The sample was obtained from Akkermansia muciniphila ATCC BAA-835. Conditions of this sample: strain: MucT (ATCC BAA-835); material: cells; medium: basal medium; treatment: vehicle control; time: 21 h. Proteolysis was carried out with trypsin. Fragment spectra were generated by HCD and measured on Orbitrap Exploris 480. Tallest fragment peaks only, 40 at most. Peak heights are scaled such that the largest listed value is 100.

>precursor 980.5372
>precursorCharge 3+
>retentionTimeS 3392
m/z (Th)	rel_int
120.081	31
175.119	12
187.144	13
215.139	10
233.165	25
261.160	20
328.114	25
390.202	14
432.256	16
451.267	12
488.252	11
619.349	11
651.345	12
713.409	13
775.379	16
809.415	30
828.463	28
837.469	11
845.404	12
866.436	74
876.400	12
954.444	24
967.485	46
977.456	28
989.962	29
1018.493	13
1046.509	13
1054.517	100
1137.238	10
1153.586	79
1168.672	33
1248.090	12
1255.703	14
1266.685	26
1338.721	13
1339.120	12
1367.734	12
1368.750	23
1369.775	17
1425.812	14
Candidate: FIEPIARDLISLGFTIVSTGGTAEYLR
Confidence: confident
Mods: none
Calculated mass: 2938.5804 Da
Precursor mass error: +3.2 ppm
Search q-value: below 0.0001
From protein: Carbamoyl phosphate synthase large chain (carB, B2UPH5)
Protein positions: 948-974
Species: Akkermansia muciniphila
Peak labels: 120.081 is Imm-F, 175.119 is y1, 187.144 is TI-CO internal, 215.139 is TI internal, 233.165 is a2, 261.160 is b2, 390.202 is b3, 451.267 is y3, 619.349 is b11-H2O^2, 651.345 is y5, 713.409 is b13^2, 809.415 is y7, 828.463 is b15-H2O^2, 837.469 is b15^2, 866.436 is y8, 967.485 is y9, 1054.517 is y10, 1153.586 is y11, 1168.672 is b10, 1255.703 is b11, 1425.812 is b13